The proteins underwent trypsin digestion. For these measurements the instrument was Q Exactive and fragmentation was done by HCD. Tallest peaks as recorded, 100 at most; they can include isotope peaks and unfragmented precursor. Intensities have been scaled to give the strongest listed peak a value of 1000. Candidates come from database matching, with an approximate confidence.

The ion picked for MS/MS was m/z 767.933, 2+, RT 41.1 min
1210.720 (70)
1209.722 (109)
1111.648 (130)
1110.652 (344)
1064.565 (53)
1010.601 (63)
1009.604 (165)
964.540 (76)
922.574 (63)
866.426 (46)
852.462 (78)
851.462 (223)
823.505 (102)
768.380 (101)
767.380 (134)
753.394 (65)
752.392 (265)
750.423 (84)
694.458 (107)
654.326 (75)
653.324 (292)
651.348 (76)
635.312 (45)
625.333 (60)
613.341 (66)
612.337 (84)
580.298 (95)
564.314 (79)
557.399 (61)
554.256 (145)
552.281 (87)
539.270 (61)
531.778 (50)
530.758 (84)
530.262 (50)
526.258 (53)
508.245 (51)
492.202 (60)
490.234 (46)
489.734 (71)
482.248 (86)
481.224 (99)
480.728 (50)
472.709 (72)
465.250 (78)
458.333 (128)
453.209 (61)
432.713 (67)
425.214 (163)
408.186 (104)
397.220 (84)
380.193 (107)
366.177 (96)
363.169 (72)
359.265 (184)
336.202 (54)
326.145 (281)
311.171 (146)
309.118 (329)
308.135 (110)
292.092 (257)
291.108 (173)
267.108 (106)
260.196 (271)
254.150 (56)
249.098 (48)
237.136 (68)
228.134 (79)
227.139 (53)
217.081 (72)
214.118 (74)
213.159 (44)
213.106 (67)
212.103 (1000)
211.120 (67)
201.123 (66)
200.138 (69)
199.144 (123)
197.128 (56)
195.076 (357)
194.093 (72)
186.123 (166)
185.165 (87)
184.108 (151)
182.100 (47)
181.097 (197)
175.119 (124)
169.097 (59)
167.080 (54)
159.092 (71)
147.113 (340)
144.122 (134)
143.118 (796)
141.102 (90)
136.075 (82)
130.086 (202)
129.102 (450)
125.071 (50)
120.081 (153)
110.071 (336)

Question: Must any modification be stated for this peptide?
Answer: No, none.

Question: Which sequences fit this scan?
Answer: NPNVTSVEHVVVLK 99%

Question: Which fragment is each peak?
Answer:
y1 +K 147.113
y2 +L 260.196
y3 +V 359.265
y4 +V 458.333
y5 +V 557.399
y6 +H 694.458
y7 +E 823.505
y8 +V 922.574
y9 +S 1009.604
y10 +T 1110.652
y11 +V 1209.722
b2 +NP 212.103
b3 +N 326.145
b4 +V 425.214
b5 +T 526.258
b9^2 489.734
b10^2 +V 539.270
y1-H2O 129.102
y1-NH3 130.086
b2-H2O 194.093
b2-NH3 195.076
b3-H2O 308.135
b3-NH3 309.118
b4-NH3 408.186
b5-H2O 508.245
b9-H2O^2 480.728
b9-NH3^2 481.224
b10-H2O^2 530.262
b10-NH3^2 530.758
a2 184.108
a4 397.220
int(VL-CO) 185.165
int(NV-CO) 186.123
int(VV) 199.144
int(VT) 201.123
int(VL) 213.159
int(NV) 214.118
int(HV) 237.136
int(EH-H2O) 249.098
int(EH) 267.108
int(PNV) 311.171
int(HVV) 336.202
int(VEH) 366.177
int(SVEH) 453.209
imm. H 110.071
b2+i 213.106
b9^2+i 490.234
y9+i 1010.601
y10+i 1111.648
y11+i 1210.720

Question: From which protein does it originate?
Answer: Acetyl-coenzyme A synthetase (acs, Q8X5T5), residues 208 to 221.

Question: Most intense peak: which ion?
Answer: The ion b2 accounts for m/z 212.103: the first 2 residues (NP), charge 1+.

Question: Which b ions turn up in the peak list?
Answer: b2, b3, b4, b5, b9 and b10.

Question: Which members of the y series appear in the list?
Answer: y1, y2, y3, y4, y5, y6, y7, y8, y9, y10 and y11.